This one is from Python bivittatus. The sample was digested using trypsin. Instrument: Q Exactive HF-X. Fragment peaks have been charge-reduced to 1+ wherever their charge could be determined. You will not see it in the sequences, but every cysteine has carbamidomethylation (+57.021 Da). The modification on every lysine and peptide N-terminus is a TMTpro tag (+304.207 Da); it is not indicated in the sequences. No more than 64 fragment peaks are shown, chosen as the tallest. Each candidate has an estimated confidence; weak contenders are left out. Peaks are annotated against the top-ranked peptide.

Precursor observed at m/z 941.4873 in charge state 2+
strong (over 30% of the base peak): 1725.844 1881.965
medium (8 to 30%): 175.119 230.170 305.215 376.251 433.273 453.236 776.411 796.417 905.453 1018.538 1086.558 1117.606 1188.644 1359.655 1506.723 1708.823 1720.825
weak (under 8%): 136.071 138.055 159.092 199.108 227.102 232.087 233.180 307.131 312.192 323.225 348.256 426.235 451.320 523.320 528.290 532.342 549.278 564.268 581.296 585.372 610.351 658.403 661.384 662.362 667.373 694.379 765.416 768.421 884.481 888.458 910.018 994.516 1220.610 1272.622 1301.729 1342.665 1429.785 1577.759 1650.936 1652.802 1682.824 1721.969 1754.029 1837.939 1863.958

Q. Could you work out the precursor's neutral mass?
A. 1880.960 Da, from (m/z − 1.00728) × 2.

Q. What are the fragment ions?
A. [(1881.965, "precursor"), (1086.558, "y9"), (796.417, "b5"), (376.251, "b1"), (1506.723, "y13"), (305.215, "intact tag"), (1359.655, "y12"), (175.119, "y1"), (610.351, "b3"), (523.320, "b2"), (1272.622, "y11"), (994.516, "b7"), (662.362, "y5"), (888.458, "y7"), (348.256, "a1"), (768.421, "a5"), (549.278, "y4"), (667.373, "b4"), (1220.610, "b9"), (159.092, "W immonium")]

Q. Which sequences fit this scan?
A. AFSGEPTPEITWSR
Probability correct: 99%
Close rivals: -

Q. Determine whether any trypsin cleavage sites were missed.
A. It has none.

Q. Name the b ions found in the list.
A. b1, b2, b3, b4, b5, b7 and b9.

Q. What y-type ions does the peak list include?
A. y1, y4, y5, y7, y9, y11, y12 and y13.

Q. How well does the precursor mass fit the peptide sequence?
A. The expected m/z is 941.4869, making the error +0.4 ppm.